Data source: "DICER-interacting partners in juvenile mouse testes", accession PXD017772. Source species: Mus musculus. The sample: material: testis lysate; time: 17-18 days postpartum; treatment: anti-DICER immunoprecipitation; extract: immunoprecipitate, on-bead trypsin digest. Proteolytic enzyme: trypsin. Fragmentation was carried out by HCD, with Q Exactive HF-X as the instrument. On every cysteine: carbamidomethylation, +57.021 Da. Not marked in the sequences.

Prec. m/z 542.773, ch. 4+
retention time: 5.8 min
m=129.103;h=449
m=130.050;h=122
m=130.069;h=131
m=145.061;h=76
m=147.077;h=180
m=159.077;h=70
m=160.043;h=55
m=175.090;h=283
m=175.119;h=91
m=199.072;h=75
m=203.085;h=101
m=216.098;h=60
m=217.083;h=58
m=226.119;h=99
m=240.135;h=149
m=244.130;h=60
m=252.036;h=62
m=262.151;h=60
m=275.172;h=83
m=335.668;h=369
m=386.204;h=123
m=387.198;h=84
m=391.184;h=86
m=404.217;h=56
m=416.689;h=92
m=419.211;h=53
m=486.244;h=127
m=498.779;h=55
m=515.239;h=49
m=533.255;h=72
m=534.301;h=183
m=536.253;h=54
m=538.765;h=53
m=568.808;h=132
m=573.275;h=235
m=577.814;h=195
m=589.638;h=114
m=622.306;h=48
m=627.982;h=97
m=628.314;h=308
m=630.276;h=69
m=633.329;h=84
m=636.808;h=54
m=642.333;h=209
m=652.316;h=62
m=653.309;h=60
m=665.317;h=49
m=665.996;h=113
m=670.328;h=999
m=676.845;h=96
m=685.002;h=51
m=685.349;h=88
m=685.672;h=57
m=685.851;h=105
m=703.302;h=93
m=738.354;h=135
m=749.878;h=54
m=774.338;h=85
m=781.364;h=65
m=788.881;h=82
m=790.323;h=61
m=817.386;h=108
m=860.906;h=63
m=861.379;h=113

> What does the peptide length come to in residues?
Residue count: 20.

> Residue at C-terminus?
Arginine, symbol R.

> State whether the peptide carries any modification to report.
No.

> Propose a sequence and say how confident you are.
KDKKPQAEAASESQPSSHSR, 99%

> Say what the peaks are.
159.077	internal AS
175.119	y1+
199.072	internal SE-H2O
216.098	internal SQ
217.083	internal SE
226.119	b2-H2O+
244.130	b2+
262.151	y2+
335.668	y6++
391.184	y7-NH3++
486.244	y4+
498.779	b9++
534.301	b10++
568.808	b11-H2O++
573.275	y5+
577.814	b11++
633.329	b12-H2O++
642.333	b12++
652.316	y6-H2O+
670.328	y6+
676.845	b13-H2O++
685.851	b13++
749.878	b14++
781.364	y7-NH3+

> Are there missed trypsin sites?
2 altogether: after K1 and K3.

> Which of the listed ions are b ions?
b2, b9, b10, b11, b12, b13 and b14.